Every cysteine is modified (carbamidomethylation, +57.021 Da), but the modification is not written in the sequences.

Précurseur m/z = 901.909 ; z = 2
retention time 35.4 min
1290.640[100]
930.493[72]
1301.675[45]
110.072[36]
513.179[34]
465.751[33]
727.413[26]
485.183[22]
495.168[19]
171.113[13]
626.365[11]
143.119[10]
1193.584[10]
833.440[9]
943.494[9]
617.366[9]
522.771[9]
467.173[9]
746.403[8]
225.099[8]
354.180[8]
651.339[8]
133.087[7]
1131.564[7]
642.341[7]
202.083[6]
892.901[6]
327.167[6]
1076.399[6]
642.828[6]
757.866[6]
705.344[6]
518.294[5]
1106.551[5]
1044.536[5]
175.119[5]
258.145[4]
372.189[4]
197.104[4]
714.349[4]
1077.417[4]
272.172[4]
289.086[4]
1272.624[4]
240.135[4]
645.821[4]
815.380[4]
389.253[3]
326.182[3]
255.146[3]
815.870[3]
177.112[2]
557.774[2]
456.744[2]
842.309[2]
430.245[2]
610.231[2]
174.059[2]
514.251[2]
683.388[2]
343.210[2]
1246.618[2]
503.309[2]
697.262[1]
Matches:
* [+42.0106]-MDSHPSYTDTPVSAPR | 99%
PTMs: acetylation on the N-terminus | Chemical formula: C76H115N21O28S | Matched intensity: 54% | Bonds covered: 13 of 15 | Protein match: Retinoic acid receptor RXR-gamma (RXRG, P48443) | Residues: 39-54 | Measured neutral mass: 1801.803 Da | Residues the ladder does not order: T8-D9, P11-V12
Labelled peaks:
110.072 immonium H
174.059 b(1)
175.119 y(1)
197.104 internal-SH-CO
225.099 internal-SH
240.135 internal-VSA-H2O
255.146 y(2)-NH3
258.145 internal-VSA
272.172 y(2)
289.086 b(2)
326.182 y(3)-NH3
343.210 y(3)
430.245 y(4)
485.183 a(4)
495.168 b(4)-H2O
513.179 b(4)
610.231 b(5)
626.365 y(6)
645.821 y(12) 2+
697.262 b(6)
705.344 y(13)-H2O 2+
714.349 y(13) 2+
727.413 y(7)
757.866 y(14) 2+
815.380 y(15) 2+
842.309 b(7)-H2O
892.901 prec-H2O 2+
943.494 y(9)
1076.399 b(9)
1106.551 y(10)
1193.584 y(11)
1272.624 y(12)-H2O
1290.640 y(12)

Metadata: organism=Homo sapiens. Fragmentation: HCD.